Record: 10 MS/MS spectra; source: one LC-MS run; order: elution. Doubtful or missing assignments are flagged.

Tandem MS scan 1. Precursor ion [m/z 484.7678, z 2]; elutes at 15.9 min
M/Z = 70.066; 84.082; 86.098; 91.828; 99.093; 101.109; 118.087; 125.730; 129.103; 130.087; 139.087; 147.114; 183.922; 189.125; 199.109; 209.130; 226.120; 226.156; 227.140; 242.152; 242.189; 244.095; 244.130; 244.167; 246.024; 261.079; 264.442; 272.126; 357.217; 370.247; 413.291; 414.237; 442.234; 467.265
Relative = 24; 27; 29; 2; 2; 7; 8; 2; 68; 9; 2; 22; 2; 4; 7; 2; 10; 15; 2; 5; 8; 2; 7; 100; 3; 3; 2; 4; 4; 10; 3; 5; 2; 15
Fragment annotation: 147.114 y1+, 244.167 y2+, 242.189 b2+, 357.217 b3+, 129.103 y1-H2O+, 130.087 y1-NH3+, 226.156 y2-H2O+, 227.140 y2-NH3+, 244.130 b4-NH3++, 101.109 a1+, 70.066 Imm-P, 84.082 Imm-K-NH3, 86.098 Imm-L/I
Best candidate: KIDFGYPK with an M+1 precursor
Est. probability: 0.90
Theoretical neutral mass: 966.5175 Da

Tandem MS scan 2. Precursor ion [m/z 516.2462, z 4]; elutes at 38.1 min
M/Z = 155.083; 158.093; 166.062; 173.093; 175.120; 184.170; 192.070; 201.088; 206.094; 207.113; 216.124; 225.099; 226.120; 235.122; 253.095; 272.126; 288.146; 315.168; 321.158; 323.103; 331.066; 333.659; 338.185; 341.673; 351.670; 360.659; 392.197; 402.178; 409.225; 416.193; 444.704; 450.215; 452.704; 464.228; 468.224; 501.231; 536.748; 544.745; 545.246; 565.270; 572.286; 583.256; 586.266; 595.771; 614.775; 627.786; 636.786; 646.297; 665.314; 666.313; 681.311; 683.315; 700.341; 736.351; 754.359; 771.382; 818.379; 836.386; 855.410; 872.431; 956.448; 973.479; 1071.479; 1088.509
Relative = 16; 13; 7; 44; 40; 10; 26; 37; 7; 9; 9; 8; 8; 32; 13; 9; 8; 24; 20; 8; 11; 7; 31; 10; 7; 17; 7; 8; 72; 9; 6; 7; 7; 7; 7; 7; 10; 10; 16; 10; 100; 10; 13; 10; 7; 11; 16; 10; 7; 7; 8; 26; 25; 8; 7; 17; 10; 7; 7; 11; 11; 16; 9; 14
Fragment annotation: 175.120 y1+, 338.185 y2+, 409.225 y3+, 572.286 y4+, 700.341 y5+, 771.382 y6+, 872.431 y7+, 973.479 y8+, 1088.509 y9+, 201.088 b2+, 272.126 b3+, 544.745 b11++, 681.311 b14++, 158.093 y1-NH3+, 321.158 y2-NH3+, 392.197 y3-NH3+, 683.315 y5-NH3+, 754.359 y6-NH3+, 855.410 y7-NH3+, 956.448 y8-NH3+, 1071.479 y9-NH3+, 646.297 b7-H2O+, 818.379 b9-H2O+, 586.266 b12-H2O++, 636.786 b13-H2O++, 173.093 a2+, 225.099 HS internal, 235.122 PH internal, 253.095 HD internal, 464.228 PHSAA internal, 545.246 b11++ 13C
Best candidate: AEAPHSAATHDTTAQYAYR with an M+1 precursor
Est. probability: 0.99
Theoretical neutral mass: 2059.9348 Da

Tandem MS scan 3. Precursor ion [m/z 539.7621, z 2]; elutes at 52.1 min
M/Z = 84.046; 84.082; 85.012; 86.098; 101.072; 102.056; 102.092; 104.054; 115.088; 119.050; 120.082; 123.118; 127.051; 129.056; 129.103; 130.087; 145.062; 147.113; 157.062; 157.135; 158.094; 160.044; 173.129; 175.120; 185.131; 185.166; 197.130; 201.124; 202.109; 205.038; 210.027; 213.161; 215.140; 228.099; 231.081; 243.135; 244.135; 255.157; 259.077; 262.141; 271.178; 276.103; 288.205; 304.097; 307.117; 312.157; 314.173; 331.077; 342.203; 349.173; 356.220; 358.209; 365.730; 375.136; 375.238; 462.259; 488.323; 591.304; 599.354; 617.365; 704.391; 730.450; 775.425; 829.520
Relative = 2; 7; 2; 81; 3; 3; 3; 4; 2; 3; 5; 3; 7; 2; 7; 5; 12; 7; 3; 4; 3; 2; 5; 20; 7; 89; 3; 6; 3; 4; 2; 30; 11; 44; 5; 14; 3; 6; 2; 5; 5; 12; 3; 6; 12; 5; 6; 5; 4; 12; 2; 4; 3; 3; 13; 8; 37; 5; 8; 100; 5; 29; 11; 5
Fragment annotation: 147.113 y1+, 262.141 y2+, 349.173 y3+, 462.259 y4+, 591.304 y5+, 704.391 y6+, 775.425 y7+, 304.097 b2+, 375.136 b3+, 129.103 y1-H2O+, 130.087 y1-NH3+, 244.135 y2-H2O+, 145.062 a1+, 276.103 a2+, 314.173 ALE internal, 356.220 LEL internal, 84.046 Imm-E-H2O, 84.082 Imm-K-NH3, 86.098 Imm-L/I, 102.056 Imm-E, 104.054 Imm-M
Best candidate: (cam)-DMALELSDK
Est. probability: 0.70

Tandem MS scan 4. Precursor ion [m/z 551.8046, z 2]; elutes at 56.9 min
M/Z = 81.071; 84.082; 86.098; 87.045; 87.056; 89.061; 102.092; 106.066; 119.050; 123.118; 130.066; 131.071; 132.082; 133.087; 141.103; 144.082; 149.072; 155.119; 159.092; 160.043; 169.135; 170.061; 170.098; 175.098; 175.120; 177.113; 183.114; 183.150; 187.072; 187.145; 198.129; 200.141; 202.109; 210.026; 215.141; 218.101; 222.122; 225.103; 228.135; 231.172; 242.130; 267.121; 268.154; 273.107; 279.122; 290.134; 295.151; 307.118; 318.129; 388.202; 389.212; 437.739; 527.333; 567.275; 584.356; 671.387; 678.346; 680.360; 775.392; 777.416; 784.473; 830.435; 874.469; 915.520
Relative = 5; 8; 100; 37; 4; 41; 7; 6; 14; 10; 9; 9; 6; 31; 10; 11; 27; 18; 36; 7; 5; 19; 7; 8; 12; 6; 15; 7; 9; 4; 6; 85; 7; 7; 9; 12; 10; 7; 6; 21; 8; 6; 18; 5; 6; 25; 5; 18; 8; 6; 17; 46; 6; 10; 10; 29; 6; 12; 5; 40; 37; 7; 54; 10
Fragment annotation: 175.120 y1+, 527.333 y5+, 584.356 y6+, 671.387 y7+, 784.473 y8+, 915.520 y9+, 318.129 b2+, 290.134 a2+, 86.098 Imm-L/I, 159.092 Imm-W
Best candidate: WMLSGPVGVR with an M+1 precursor
Est. probability: 0.90
Theoretical neutral mass: 1100.5801 Da

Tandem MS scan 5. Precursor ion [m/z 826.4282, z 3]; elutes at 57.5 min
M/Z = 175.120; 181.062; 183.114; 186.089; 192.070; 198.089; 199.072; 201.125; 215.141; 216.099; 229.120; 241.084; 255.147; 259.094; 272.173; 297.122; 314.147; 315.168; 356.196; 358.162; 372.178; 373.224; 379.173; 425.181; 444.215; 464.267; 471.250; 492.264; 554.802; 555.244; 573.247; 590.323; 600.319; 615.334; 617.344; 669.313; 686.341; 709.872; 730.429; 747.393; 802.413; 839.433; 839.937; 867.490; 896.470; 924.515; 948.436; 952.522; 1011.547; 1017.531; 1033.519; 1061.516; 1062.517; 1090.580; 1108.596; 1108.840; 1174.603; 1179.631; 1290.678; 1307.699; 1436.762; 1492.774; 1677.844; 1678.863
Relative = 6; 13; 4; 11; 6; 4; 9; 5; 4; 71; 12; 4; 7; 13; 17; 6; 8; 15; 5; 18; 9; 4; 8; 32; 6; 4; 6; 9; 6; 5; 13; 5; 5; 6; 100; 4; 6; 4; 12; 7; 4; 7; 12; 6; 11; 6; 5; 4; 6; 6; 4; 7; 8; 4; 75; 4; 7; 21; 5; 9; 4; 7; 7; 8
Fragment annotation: 175.120 y1+, 272.173 y2+, 373.224 y3+, 617.344 y5+, 730.429 y6+, 867.490 y7+, 924.515 y8+, 1011.547 y9+, 1108.596 y10+, 554.802 y10++, 1179.631 y11+, 590.323 y11++, 1307.699 y12+, 1492.774 y14+, 1678.863 y16+, 839.937 y16++, 896.470 y17++, 1017.531 y19++, 216.099 b2+, 315.168 b3+, 444.215 b4+, 573.247 b5+, 686.341 b6+, 255.147 y2-NH3+, 356.196 y3-NH3+, 600.319 y5-NH3+, 1090.580 y10-H2O+, 1290.678 y12-NH3+, 709.872 y13-NH3++, 802.413 y15-H2O++, 198.089 b2-H2O+, 199.072 b2-NH3+, 555.244 b5-H2O+, 669.313 b6-NH3+, 839.433 b8-NH3+, 186.089 GQ internal, 201.125 VE-CO internal, 229.120 VE internal, 241.084 EE-H2O internal, 259.094 EE internal, 314.147 GQQ internal, 358.162 VEE internal, 372.178 EEI internal, 379.173 PSGH internal, 471.250 VEEI internal
Best candidate: SQVEEIIGQ(deam)GQQAPSGHIPFTPR
Est. probability: 0.40
Lower-ranked matches: SQVEEIIGQGQQAPSGHIPFTPR with an M+1 precursor - 0.25; SQVEEIIGQGQ(deam)QAPSGHIPFTPR - 0.20

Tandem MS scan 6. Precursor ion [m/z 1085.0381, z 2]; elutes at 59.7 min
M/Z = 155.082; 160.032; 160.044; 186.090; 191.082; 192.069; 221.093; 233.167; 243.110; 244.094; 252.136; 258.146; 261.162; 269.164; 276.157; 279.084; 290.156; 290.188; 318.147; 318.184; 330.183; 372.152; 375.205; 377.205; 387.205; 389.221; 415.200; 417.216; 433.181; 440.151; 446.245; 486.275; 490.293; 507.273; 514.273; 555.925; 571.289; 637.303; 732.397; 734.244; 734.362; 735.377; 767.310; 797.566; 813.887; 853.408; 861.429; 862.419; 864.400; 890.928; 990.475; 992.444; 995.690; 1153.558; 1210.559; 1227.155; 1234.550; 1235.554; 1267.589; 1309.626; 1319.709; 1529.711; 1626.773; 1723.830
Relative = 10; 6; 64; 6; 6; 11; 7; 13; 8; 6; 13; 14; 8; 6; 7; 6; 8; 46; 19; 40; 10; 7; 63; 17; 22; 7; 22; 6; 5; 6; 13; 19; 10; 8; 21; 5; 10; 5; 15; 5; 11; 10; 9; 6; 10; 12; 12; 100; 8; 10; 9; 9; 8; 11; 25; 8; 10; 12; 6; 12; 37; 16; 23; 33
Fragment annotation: 276.157 y2+, 377.205 y3+, 490.293 y4+, 732.397 y7+, 861.429 y8+, 990.475 y9+, 1153.558 y10+, 1210.559 y11+, 1309.626 y12+, 1529.711 y14+, 1626.773 y15+, 813.887 y15++, 1723.830 y16+, 862.419 y16++, 318.184 b2+, 375.205 b3+, 446.245 b4+, 258.146 y2-H2O+, 853.408 y16-H2O++, 290.188 a2+, 155.082 PG internal, 186.090 GQ internal, 221.093 GY internal, 243.110 GGQ internal, 244.094 EGG internal, 252.136 PPG internal, 318.147 PGY internal, 372.152 EGGQ internal, 415.200 PPGY internal, 417.216 PGYV internal, 514.273 PPGYV internal, 571.289 PPGYVG internal, 637.303 PGYVGY internal
Best candidate: (cam)-LFGAPPGYVGYEEGGQLTEK
Est. probability: 0.70

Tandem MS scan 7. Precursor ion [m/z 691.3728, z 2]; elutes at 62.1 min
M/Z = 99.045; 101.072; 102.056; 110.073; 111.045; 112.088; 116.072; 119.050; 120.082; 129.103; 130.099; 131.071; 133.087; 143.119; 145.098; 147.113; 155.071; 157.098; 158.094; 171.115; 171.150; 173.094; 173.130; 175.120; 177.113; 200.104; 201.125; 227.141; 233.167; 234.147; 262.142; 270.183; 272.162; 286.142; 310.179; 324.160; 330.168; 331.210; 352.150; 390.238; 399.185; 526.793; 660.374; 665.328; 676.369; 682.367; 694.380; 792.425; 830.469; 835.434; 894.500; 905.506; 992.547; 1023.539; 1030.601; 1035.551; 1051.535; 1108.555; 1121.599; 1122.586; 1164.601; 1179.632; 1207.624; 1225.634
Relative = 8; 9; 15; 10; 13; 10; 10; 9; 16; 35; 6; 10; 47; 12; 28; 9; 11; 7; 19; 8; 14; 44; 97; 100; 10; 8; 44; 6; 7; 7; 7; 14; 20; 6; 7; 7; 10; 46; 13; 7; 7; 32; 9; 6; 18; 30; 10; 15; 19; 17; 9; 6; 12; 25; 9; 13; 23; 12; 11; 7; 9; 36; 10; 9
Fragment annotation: 175.120 y1+, 331.210 y3+, 660.374 y6+, 1030.601 y10+, 201.125 b2+, 352.150 b3+, 1051.535 b10+, 1108.555 b11+, 1207.624 b12+, 158.094 y1-NH3+, 1164.601 y11-NH3+, 173.130 a2+, 1023.539 a10+, 1179.632 a12+, 682.367 parent-H2O++, 286.142 EGV internal, 330.168 SLE internal, 102.056 Imm-E, 112.088 Imm-R-NH3
Best candidate: SLESLGISLEGVR + a sodium ion in place of a proton (+21.982 Da) (site open)
Est. probability: 0.90

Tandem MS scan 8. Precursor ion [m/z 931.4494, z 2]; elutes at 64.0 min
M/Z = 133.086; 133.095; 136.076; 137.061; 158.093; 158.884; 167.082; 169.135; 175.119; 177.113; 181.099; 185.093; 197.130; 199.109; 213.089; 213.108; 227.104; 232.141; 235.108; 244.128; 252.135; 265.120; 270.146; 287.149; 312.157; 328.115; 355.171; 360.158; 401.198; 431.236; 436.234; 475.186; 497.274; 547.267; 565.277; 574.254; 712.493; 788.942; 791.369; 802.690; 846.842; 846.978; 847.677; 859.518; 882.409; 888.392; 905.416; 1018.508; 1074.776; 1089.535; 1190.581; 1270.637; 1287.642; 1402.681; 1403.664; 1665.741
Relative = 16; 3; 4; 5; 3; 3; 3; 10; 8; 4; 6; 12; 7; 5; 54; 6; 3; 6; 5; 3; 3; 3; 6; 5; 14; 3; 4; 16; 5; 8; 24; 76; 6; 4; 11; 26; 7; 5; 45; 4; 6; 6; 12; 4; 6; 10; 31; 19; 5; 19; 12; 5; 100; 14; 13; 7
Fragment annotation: 175.119 y1+, 232.141 y2+, 436.234 y4+, 565.277 y5+, 791.369 y7+, 905.416 y8+, 1018.508 y9+, 1089.535 y10+, 1190.581 y11+, 1287.642 y12+, 1402.681 y13+, 197.130 b2+, 312.157 b3+, 574.254 b5+, 158.093 y1-NH3+, 547.267 y5-H2O+, 888.392 y8-NH3+, 1270.637 y12-NH3+, 169.135 a2+, 181.099 PT-H2O internal, 185.093 PD-CO internal, 199.109 PT internal, 213.089 PD internal, 227.104 PE internal, 252.135 PTA-H2O internal, 270.146 PTA internal, 360.158 PDF internal, 475.186 PDFD internal, 497.274 PTALN internal
Best candidate: VPDFDPTALNPEEGFGR with an M+1 precursor
Est. probability: 0.99
Theoretical neutral mass: 1859.8690 Da

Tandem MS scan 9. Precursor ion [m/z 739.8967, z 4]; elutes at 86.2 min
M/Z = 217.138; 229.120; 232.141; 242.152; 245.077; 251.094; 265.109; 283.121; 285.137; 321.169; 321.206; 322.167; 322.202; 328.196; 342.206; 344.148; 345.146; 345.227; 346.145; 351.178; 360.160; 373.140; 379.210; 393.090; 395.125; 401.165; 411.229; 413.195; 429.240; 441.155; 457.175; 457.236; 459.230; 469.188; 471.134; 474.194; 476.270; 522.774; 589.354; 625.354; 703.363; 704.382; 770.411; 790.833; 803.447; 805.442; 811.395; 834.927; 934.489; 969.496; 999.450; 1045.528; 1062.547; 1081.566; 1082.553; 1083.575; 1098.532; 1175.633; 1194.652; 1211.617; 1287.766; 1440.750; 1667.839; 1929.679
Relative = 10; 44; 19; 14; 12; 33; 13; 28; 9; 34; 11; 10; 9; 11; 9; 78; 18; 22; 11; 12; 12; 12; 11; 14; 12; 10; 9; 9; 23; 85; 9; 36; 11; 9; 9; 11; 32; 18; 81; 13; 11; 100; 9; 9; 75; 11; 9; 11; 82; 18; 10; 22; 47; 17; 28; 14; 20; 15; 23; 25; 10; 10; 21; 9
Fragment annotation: 232.141 y2+, 345.227 y3+, 476.270 y4+, 589.354 y5+, 704.382 y6+, 803.447 y7+, 934.489 y8+, 1062.547 y9+, 1175.633 y10+, 229.120 b2+, 344.148 b3+, 457.236 b4+, 1081.566 b9+, 1194.652 b10+, 1667.839 b14+, 328.196 y3-NH3+, 459.230 y8-NH3++, 1045.528 y9-NH3+, 522.774 y9-H2O++, 429.240 a4+, 242.152 QL internal, 245.077 DE internal, 285.137 FH internal, 342.206 DII internal, 346.145 MVD internal, 360.160 DLM internal, 373.140 QDE internal, 379.210 HQL internal, 413.195 FHQ internal
Best candidate: IDDIIVFHQLTQDEIIQMVDLMIGR with an M+1 precursor
Est. probability: 0.99
Theoretical neutral mass: 2954.5246 Da

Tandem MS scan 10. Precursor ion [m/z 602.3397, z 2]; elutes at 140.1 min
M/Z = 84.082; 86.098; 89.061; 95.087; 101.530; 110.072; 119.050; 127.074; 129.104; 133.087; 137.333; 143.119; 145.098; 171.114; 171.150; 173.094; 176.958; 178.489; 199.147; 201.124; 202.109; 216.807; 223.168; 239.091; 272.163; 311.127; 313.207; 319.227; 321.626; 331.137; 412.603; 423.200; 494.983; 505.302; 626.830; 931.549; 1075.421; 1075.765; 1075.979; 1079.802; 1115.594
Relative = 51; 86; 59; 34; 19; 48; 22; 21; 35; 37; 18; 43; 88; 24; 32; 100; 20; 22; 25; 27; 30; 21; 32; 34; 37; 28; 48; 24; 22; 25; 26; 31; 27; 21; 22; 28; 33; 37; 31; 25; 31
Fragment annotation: no assignments
Best candidate: unidentified

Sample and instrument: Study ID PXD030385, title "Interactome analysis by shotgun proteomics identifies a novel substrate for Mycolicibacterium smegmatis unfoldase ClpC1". In terms of species, the sample is from Mycolicibacterium smegmatis MC2 155. Interactome of the ClpC1 unfoldase in Mycolicibacterium smegmatis was profiled by co-immunoprecipitation of FLAG-tagged ClpC1 constructs and LC-MS/MS. Constructs were wild type, a Walker B trap mutant, the N-terminal domain only and the core without the N-terminal domain, with an empty-vector control, in biological triplicates. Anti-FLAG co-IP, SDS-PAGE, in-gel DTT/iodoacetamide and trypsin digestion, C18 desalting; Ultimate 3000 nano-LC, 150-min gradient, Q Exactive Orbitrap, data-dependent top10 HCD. The peptides result from digestion with trypsin. MS instrument: Q Exactive.